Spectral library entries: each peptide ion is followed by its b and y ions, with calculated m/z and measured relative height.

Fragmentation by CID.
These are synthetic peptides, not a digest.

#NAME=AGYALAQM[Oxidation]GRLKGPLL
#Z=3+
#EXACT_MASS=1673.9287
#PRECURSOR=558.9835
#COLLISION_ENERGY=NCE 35
# M/Z	Relative intensity	Annotation
292.1292	9.0	b3
363.1663	11.0	b4
399.2602	2.0	y4
427.2845	4.0	y8++
476.2504	18.0	b5
500.8022	7.0	y9++
518.2557	2.0	b10++
547.2875	8.0	b6
564.8315	2.0	y10++
600.3501	100.0	y11++
638.8452	2.0	b12++
640.4392	1.0	y6
656.8921	47.0	y12++
675.3461	2.0	b7
692.4106	62.0	y13++
772.4243	24.0	b15++
773.9423	16.0	y14++
802.4531	5.0	y15++
822.3815	1.0	b8

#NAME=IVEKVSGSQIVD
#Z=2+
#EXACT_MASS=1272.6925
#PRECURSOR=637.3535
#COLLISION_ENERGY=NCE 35
# M/Z	Relative intensity	Annotation
213.1598	6.0	b2
233.1132	10.0	y2
342.2024	4.0	b3
346.1973	3.0	y3
357.2133	3.0	b7++
400.7292	2.0	b8++
464.7585	8.0	b9++
470.2973	8.0	b4
474.2558	9.0	y4
521.3006	47.0	b10++
531.2773	5.0	y10++
561.2878	23.0	y5
569.3657	20.0	b5
570.8348	100.0	b11++
580.8115	6.0	y11++
618.3093	15.0	y6
656.3978	18.0	b6
705.3414	11.0	y7
713.4192	7.0	b7
800.4512	12.0	b8
804.4098	4.0	y8
928.5098	23.0	b9
932.5048	5.0	y9
1041.5939	54.0	b10
1061.5474	15.0	y10

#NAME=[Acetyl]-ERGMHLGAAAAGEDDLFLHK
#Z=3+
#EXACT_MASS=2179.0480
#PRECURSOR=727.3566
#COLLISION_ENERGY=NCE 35
# M/Z	Relative intensity	Annotation
284.1717	4.0	y2
327.1448	11.0	b5++
328.1616	4.0	b2
383.6869	8.0	b6++
397.2558	4.0	y3
412.1976	43.0	b7++
447.7162	63.0	b8++
483.2347	89.0	b9++
516.2235	9.0	b4
518.7533	100.0	b10++
537.2667	4.0	y9++
544.3242	7.0	y4
554.2719	50.0	b11++
572.7853	6.0	y10++
582.7826	18.0	b12++
608.3038	4.0	y11++
643.8224	2.0	y12++
647.3038	11.0	b13++
653.2824	30.0	b5
657.4083	9.0	y5
679.3409	3.0	y13++
704.8173	16.0	b14++
707.8517	4.0	y14++
762.3308	15.0	b15++
764.3937	6.0	y15++
766.3665	8.0	b6
772.4352	9.0	y6
818.8729	20.0	b16++
823.3879	3.0	b7
832.9232	2.0	y16++
887.4622	14.0	y7
892.4070	26.0	b17++
894.4250	5.0	b8
926.9542	4.0	y18++
948.9491	25.0	b18++
965.4622	5.0	b9
1016.5048	12.0	y8
1017.4785	19.0	b19++
1036.4993	5.0	b10
1073.5262	56.0	y9
1107.5364	2.0	b11
1144.5634	31.0	y10
1215.6005	15.0	y11
1286.6376	6.0	y12
1357.6747	2.0	y13
1414.6962	3.0	y14

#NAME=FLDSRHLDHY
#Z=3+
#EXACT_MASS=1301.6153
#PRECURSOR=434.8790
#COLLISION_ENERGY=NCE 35
# M/Z	Relative intensity	Annotation
182.0812	8.0	y1
261.1598	12.0	b2
310.1635	1.0	b5++
319.1401	5.0	y2
342.6586	2.0	y5++
376.1867	5.0	b3
378.6930	4.0	b6++
420.7092	6.0	y6++
464.2252	22.0	y7++
492.7485	2.0	b8++
521.7387	100.0	y8++
547.2511	10.0	y4
561.2780	25.0	b9++
578.2807	31.0	y9++
619.3198	2.0	b5
684.3100	1.0	y5

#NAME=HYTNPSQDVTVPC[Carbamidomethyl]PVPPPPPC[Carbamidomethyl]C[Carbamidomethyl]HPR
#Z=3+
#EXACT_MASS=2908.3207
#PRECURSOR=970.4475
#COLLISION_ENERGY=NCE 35
# M/Z	Relative intensity	Annotation
301.1295	1.0	b2
413.6760	8.0	y6++
414.6854	1.0	b7++
462.2024	18.0	y7++
472.1989	2.0	b8++
510.7288	50.0	y8++
516.2201	3.0	b4
559.2551	18.0	y9++
569.2613	6.0	y4
572.2569	2.0	b10++
607.7815	100.0	y10++
613.2729	2.0	b5
657.3157	3.0	y11++
670.3175	1.0	b12++
700.3049	3.0	b6
705.8421	2.0	y12++
729.2919	4.0	y5
750.3328	6.0	b13++
785.8574	5.0	y13++
798.8592	4.0	b14++
826.3447	11.0	y6
828.3635	8.0	b7
834.3838	59.0	y14++
848.3934	16.0	b15++
883.9180	5.0	y15++
896.9198	6.0	b16++
923.3975	13.0	y7
934.4418	15.0	y16++
943.3904	12.0	b8
945.4462	7.0	b17++
983.9761	2.0	y17++
1020.4502	21.0	y8
1041.4895	4.0	y18++
1042.4589	7.0	b9
1091.0253	2.0	b20++
1105.5188	3.0	y19++
1117.5029	16.0	y9
1143.5065	5.0	b10
1171.0406	1.0	b21++
1197.5612	8.0	y21++
1214.5558	99.0	y10
1242.5750	83.0	b11
1251.0559	1.0	b22++
1254.5826	7.0	y22++
1305.1066	16.0	y23++
1313.6241	2.0	y11
1339.6277	2.0	b12
1386.6382	4.0	y24++
1410.6769	6.0	y12
1499.6583	7.0	b13
1667.7604	3.0	y14
1695.7795	48.0	b15

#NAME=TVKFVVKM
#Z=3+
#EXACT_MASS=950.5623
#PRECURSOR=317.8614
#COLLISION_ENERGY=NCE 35
# M/Z	Relative intensity	Annotation
150.0583	4.0	y1
189.1145	2.0	y3++
201.1234	17.2	b2
238.6470	7.1	b4++
278.1533	5.1	y2
288.1812	8.1	b5++
312.1829	91.9	y5++
329.2183	1.0	b3
376.2304	100.0	y6++
377.2217	57.6	y3
401.7629	3.0	b7++
425.7646	58.6	y7++
476.2867	9.1	b4
575.3552	1.0	b5
623.3585	2.0	y5

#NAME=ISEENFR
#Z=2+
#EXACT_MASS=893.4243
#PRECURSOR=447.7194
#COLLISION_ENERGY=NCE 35
# M/Z	Relative intensity	Annotation
175.1190	5.0	y1
201.1234	34.0	b2
322.1874	5.0	y2
330.1660	14.0	b3
347.6614	13.0	y5++
391.1774	16.0	y6++
436.2303	15.0	y3
459.2086	4.0	b4
565.2729	28.0	y4
573.2515	2.0	b5
694.3155	100.0	y5
781.3475	78.0	y6

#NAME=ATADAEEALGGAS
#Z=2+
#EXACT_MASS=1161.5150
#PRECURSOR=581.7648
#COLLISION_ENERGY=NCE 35
# M/Z	Relative intensity	Annotation
177.0870	1.1	y2
234.1084	1.1	y3
244.1292	1.1	b3
291.1299	20.7	y4
359.1561	4.6	b4
404.2140	14.9	y5
430.1932	12.6	b5
475.2511	23.0	y6
559.2358	90.8	b6
604.2937	100.0	y7
688.2784	17.2	b7
733.3363	17.2	y8
759.3156	14.9	b8
804.3734	5.7	y9
872.3996	59.8	b9
919.4003	4.6	y10
929.4211	9.2	b10
986.4425	14.9	b11
990.4374	2.3	y11
1057.4796	8.0	b12

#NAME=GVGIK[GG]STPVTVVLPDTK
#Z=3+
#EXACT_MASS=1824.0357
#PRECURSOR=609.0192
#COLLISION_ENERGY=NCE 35
# M/Z	Relative intensity	Annotation
214.1186	2.0	b3
230.6237	1.0	y4++
248.1605	10.0	y2
327.2027	9.0	b4
336.7000	2.0	y6++
363.1874	1.0	y3
379.2138	3.0	b7++
386.2342	6.0	y7++
427.7402	2.0	b8++
436.7580	12.0	y8++
460.2402	70.0	y4
477.2744	9.0	b9++
527.7982	16.0	b10++
534.8186	19.0	y10++
569.3406	19.0	b5
573.3243	58.0	y5
577.3324	31.0	b11++
585.3425	10.0	y11++
626.8666	14.0	b12++
628.8585	7.0	y12++
656.3726	8.0	b6
672.3926	100.0	y6
683.4086	38.0	b13++
731.9351	2.0	b14++
749.9274	26.0	y13++
757.4203	18.0	b7
771.4611	19.0	y7
789.4485	9.0	b15++
806.4694	8.0	y14++
834.9802	42.0	y15++
839.9724	4.0	b16++
872.5088	22.0	y8
953.5414	18.0	b9
971.5771	1.0	y9
1054.5891	5.0	b10
1068.6299	2.0	y10
1153.6576	2.0	b11

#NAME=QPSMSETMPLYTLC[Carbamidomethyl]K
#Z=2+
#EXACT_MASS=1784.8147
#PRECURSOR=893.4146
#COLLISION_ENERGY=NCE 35
# M/Z	Relative intensity	Annotation
307.1435	22.2	y2
420.2275	22.2	y3
521.2752	77.8	y4
684.3385	66.7	y5
829.3853	55.6	y14++
1025.5159	88.9	y8
1126.5635	100.0	y9
1255.6061	55.6	y10
1265.5541	11.1	b11
1342.6382	77.8	y11

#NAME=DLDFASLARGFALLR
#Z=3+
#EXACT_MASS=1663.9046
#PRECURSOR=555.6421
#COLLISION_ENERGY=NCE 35
# M/Z	Relative intensity	Annotation
175.1190	1.0	y1
201.1472	30.0	y3++
229.1183	22.0	b2
288.2030	2.0	y2
344.1452	18.0	b3
401.2871	4.0	y3
416.7612	8.0	y7++
452.2798	15.0	y8++
472.3242	11.0	y4
491.2137	12.0	b4
495.2562	20.0	b9++
508.8218	10.0	y9++
523.7669	2.0	b10++
552.3378	2.0	y10++
562.2507	2.0	b5
587.8564	29.0	y11++
597.3011	7.0	b11++
619.3926	2.0	y5
632.8196	4.0	b12++
649.2828	3.0	b6
661.3906	29.0	y12++
676.4141	13.0	y6
689.3617	2.0	b13++
718.9041	100.0	y13++
745.9037	1.0	b14++
762.3668	3.0	b7
833.4039	2.0	b8

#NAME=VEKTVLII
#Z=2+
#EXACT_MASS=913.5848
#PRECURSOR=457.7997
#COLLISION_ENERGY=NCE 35
# M/Z	Relative intensity	Annotation
132.1019	6.0	y1
229.1183	15.0	b2
245.1860	17.0	y2
335.7103	3.0	b6++
357.2133	5.0	b3
358.2700	5.0	y3
392.2524	78.0	b7++
557.3293	8.0	b5
558.3861	4.0	y5
670.4134	45.0	b6
686.4811	34.0	y6
783.4974	100.0	b7
815.5237	4.0	y7

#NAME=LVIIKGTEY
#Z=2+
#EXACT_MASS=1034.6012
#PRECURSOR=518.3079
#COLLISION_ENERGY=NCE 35
# M/Z	Relative intensity	Annotation
182.0812	8.0	y1
213.1598	31.0	b2
311.1237	2.0	y2
326.2438	9.0	b3
412.1714	15.0	y3
427.7709	5.0	b8++
439.3279	9.0	b4
469.1929	7.0	y4
567.4229	4.0	b5
597.2878	10.0	y5
710.3719	21.0	y6
725.4920	2.0	b7
823.4560	100.0	y7
854.5346	17.0	b8
922.5244	1.0	y8